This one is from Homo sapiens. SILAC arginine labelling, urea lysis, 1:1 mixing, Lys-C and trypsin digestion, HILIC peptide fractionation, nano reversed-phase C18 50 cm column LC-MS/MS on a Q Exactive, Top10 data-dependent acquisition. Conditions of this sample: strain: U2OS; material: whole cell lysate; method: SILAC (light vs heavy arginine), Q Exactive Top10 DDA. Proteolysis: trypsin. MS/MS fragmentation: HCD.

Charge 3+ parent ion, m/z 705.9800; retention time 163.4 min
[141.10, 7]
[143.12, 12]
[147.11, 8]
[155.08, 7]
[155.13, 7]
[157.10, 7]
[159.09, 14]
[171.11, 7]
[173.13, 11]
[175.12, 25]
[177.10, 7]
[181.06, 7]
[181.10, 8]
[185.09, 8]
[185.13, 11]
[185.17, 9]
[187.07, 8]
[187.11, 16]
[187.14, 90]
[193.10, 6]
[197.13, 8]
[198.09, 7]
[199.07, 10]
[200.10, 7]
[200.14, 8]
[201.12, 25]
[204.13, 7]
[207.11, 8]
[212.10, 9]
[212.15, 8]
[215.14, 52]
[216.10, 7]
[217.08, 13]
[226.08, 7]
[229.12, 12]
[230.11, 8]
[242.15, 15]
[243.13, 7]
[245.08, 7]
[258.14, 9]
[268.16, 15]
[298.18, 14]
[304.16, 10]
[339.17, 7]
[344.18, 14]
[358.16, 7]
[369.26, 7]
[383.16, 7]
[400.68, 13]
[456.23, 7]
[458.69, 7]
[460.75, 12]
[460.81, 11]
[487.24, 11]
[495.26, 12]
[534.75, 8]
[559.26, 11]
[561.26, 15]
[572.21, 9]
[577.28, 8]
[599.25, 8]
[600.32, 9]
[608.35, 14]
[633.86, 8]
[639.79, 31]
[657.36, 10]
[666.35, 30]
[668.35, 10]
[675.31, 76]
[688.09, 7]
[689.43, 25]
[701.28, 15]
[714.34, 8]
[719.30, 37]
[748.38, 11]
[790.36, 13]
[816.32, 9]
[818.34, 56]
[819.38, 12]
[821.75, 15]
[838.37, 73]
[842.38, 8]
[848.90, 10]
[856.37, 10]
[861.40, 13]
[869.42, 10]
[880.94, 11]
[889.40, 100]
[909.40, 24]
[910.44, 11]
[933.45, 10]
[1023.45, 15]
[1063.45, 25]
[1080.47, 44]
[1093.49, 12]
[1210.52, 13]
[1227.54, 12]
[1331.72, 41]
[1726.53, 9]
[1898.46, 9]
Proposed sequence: RDC[+57.0215]WTVAFGNAYNQEER (high, 99%)
Modified residues: carbamidomethylation on C3; Chemical formula: C90H130N28O30S; Calculated monoisotopic mass: 2114.9228 Da; Precursor error: -2.2 ppm; Intensity explained: 37%; Stretches of unproven order: R1-T5, V6-A7
Matched peaks: 175.12 is y1+, 304.16 is y2+, 561.26 is y4+, 675.31 is y5+, 838.37 is y6+, 909.40 is y7+, 1023.45 is y8+, 1080.47 is y9+, 1227.54 is y10+, 719.30 is b5+, 889.40 is b7+, 1093.49 is b9+, 639.79 is b11++, 842.38 is b14++, 1063.45 is y9-NH3+, 1210.52 is y10-NH3+, 701.28 is b5-H2O+, 400.68 is b6-H2O++, 861.40 is a7+, 159.09 is imm. W